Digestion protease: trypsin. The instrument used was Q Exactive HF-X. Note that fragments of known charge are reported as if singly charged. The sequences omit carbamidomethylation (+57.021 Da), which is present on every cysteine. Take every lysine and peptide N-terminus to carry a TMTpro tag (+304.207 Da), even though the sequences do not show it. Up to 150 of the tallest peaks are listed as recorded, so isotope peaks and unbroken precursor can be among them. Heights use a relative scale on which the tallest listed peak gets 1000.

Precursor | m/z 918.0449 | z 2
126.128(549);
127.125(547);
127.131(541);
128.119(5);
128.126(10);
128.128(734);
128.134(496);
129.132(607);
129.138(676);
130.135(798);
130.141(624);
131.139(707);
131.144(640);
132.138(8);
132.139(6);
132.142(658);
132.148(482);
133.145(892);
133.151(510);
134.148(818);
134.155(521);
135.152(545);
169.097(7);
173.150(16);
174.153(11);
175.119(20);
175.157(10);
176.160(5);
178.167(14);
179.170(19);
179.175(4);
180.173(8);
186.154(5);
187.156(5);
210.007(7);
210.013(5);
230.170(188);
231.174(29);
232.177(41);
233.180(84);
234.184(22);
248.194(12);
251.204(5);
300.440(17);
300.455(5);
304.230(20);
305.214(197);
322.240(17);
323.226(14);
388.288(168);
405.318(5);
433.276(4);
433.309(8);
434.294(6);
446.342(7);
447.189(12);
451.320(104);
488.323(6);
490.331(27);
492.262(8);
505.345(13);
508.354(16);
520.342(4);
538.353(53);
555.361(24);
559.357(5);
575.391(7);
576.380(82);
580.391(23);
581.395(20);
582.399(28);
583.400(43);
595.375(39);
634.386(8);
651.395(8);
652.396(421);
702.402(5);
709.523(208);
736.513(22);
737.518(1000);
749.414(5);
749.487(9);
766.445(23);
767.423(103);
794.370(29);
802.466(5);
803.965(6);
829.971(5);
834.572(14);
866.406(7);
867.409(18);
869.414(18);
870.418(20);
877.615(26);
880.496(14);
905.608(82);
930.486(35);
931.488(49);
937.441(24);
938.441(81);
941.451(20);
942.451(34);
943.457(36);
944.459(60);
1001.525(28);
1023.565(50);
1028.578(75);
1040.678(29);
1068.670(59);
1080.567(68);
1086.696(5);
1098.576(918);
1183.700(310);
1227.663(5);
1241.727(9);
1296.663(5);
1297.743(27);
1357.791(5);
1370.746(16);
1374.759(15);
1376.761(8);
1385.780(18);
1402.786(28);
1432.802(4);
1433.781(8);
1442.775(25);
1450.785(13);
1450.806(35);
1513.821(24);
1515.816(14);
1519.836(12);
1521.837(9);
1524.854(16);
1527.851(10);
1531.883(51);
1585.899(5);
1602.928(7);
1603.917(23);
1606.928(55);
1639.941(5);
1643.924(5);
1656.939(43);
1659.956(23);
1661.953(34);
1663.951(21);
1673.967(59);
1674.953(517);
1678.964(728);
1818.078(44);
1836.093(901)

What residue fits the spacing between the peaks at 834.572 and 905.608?
Between the peaks lies a gap of 71.036, matching alanine (A), for which the residue mass is 71.037.

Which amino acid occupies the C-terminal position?
The residue is lysine (K).

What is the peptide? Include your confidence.
KPAYDGGSK
Match confidence: high, 99%
Next best: none in contention

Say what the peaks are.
{"451.320": "y1+ +K", "538.353": "y2+ +S", "595.375": "y3+ +G", "652.396": "y4+ +G", "767.423": "y5+ +D", "930.486": "y6+ +Y", "1001.525": "y7+ +A", "1098.576": "y8+ +P", "737.518": "b1+ +K", "834.572": "b2+ +P", "905.608": "b3+ +A", "1068.670": "b4+ +Y", "1183.700": "b5+ +D", "1297.743": "b7+ +GG", "433.309": "y1-H2O+", "434.294": "y1-NH3+", "520.342": "y2-H2O+", "634.386": "y4-H2O+", "749.414": "y5-H2O+", "492.262": "y7-H2O++", "1080.567": "y8-H2O+", "709.523": "a1+", "877.615": "a3+", "1040.678": "a4+", "169.097": "internal PA", "447.189": "internal PAYD", "305.214": "tag ion", "126.128": "reporter", "127.125": "reporter", "127.131": "reporter", "128.126": "reporter", "128.128": "reporter", "128.134": "reporter", "129.132": "reporter", "129.138": "reporter", "130.135": "reporter", "130.141": "reporter", "131.139": "reporter", "131.144": "reporter", "132.138": "reporter", "132.139": "reporter", "132.142": "reporter", "132.148": "reporter", "133.145": "reporter", "133.151": "reporter", "134.148": "reporter", "134.155": "reporter", "135.152": "reporter"}

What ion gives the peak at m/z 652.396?
Peak at m/z 652.396, assigned y4+: the last 4 residues (GGSK), charge 1+.